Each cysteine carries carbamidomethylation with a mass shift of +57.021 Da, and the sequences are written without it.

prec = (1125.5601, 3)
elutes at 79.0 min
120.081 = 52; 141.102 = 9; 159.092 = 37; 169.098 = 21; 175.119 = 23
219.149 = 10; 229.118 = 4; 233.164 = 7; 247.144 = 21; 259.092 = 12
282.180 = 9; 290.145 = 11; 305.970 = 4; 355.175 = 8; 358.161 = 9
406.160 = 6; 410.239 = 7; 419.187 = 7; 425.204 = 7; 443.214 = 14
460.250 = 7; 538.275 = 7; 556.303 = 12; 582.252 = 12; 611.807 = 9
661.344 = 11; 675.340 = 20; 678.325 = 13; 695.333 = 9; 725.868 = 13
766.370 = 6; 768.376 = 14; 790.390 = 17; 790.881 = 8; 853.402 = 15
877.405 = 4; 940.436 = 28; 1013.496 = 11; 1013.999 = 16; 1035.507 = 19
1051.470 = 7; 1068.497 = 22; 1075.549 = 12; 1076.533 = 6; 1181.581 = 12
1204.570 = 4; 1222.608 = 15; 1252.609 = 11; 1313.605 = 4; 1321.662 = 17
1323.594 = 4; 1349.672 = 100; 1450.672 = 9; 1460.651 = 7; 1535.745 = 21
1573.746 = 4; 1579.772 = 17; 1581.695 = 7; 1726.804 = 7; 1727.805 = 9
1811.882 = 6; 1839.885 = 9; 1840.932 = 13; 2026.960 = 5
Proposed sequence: VFIEDVSREFVEEFIWPAIQSSALYEDR
Estimated confidence: confident
Elemental formula: C156H228N36O48 | Mass error: +2.3 ppm | Explained intensity: 81% | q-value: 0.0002 | From protein: Argininosuccinate synthase (ASS1, P00966) | Protein's organism: Homo sapiens | Stretches of unproven order: V1-F2, I3-S7, R8-E9
Assignments: 1349.672 (y12), 120.081 (imm F), 159.092 (imm W), 940.436 (y8), 175.119 (y1), 1068.497 (y9), 169.098 (int(PA)), 1535.745 (y13), 247.144 (b2), 675.340 (y12(2+)), 790.390 (b7), 1321.662 (b11), 1579.772 (b13), 1013.999 (b16(2+) isotope), 853.402 (y7), 1222.608 (b10), 768.376 (y13(2+)), 725.868 (b12(2+)), 582.252 (y4), 1075.549 (b9), 259.092 (int(EE)), 1181.581 (y10), 661.344 (b11(2+)), 290.145 (y2), 1013.496 (b16(2+)), 1252.609 (y11), 219.149 (a2), 141.102 (int(PA-28)), 1839.885 (b15), 611.807 (b10(2+)), 282.180 (int(PAI)), 1727.805 (b14 isotope), 358.161 (int(IED)), 695.333 (y5), 355.175 (int(WPA)), 1726.804 (b14), 419.187 (y3), 538.275 (b9(2+)), 410.239 (int(PAIQ)), 1051.470 (y9-17), 406.160 (int(EEF)), 766.370 (y6), 229.118 (int(VE))

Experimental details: The specimen is from Homo sapiens. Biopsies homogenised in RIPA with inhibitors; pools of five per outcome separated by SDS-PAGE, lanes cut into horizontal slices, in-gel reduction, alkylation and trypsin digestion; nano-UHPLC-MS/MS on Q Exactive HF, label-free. Recorded for this sample: run type: fraction series; material: kidney cortex biopsy, pooled; fraction: gel slice 14. Enzyme used for proteolysis: trypsin. For these measurements the instrument was Q Exactive HF.